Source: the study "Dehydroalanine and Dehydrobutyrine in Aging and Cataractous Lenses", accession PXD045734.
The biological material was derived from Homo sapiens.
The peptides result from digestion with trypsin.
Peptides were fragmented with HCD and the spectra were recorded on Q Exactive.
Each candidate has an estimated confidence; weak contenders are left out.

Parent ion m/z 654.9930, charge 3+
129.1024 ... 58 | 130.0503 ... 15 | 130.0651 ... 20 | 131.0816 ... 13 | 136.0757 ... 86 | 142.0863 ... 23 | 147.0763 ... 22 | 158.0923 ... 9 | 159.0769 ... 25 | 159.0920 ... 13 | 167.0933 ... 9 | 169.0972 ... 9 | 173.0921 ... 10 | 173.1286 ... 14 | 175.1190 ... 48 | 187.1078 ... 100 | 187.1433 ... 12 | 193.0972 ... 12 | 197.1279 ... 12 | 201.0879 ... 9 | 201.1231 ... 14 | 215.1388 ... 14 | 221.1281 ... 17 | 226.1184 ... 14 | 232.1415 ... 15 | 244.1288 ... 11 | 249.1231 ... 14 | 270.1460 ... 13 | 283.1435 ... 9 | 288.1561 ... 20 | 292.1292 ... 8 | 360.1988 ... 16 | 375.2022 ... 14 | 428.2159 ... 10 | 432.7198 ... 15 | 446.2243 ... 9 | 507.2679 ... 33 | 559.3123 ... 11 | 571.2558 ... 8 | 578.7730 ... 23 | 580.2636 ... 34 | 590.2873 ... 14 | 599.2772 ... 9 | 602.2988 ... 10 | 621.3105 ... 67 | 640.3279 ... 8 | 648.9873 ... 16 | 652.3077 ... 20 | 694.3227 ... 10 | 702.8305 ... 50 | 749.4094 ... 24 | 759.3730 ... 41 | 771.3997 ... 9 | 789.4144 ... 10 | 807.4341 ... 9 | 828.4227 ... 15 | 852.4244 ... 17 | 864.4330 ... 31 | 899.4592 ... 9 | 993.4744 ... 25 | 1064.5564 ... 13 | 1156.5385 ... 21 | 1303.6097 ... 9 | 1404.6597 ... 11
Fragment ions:
| m/z | ion |
|---|---|
| 131.08 | a2 |
| 136.08 | Y immonium |
| 158.09 | y1-NH3 |
| 159.08 | b2 |
| 175.12 | y1 |
| 187.14 | int. IT-CO |
| 197.13 | int. IT-H2O |
| 215.14 | int. IT |
| 221.13 | int. TF-CO |
| 232.14 | y2 |
| 244.13 | int. DK |
| 249.12 | int. TF |
| 270.15 | int. TK[Carboxymethyl]-H2O |
| 288.16 | int. TK[Carboxymethyl] |
| 360.20 | y3 |
| 375.20 | y6 2+ |
| 428.22 | b4-H2O |
| 432.72 | y7 2+ |
| 446.22 | b4 |
| 507.27 | y4 |
| 559.31 | b5 |
| 578.77 | y9 2+ |
| 602.30 | y14 3+ |
| 621.31 | y5 |
| 648.99 | precursor-H2O 3+ |
| 652.31 | y10 2+ |
| 694.32 | y11-NH3 2+ |
| 702.83 | y11 2+ |
| 749.41 | y6 |
| 759.37 | y12 2+ |
| 789.41 | b7-H2O |
| 852.42 | y13 2+ |
| 864.43 | y7 |
| 993.47 | y8 |
| 1156.54 | y9 |
| 1303.61 | y10 |
| 1404.66 | y11 |
Top hit: TGTK[Carboxymethyl]ITFYEDKNFQGR [moderate, 75%]
Precursor neutral mass: 1961.957 Da